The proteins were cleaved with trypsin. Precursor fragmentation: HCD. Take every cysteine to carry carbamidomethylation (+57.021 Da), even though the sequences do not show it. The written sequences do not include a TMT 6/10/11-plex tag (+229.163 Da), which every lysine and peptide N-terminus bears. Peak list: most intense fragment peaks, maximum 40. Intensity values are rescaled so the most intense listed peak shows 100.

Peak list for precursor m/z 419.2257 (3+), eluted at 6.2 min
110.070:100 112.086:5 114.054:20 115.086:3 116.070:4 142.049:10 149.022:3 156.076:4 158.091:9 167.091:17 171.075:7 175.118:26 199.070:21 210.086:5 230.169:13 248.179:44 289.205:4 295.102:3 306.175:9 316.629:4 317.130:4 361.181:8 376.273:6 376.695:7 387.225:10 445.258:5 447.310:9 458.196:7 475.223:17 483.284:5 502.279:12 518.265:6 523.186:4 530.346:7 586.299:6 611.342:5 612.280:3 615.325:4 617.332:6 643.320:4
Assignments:
imm H: 110.07
y1: 175.12
intact tag: 230.17
b3: 502.28
y1-NH3: 158.09
y4: 518.27
y5: 617.33
imm R-NH3: 112.09
b2: 445.26
Best candidate: QSGHVQSQR
Confidence: near certain
PTMs: only the fixed ones; Chemical formula: C48[13C]4H87N18[15N]O17; Share of listed intensity explained: 41%; Cleavages seen: 5 of 8; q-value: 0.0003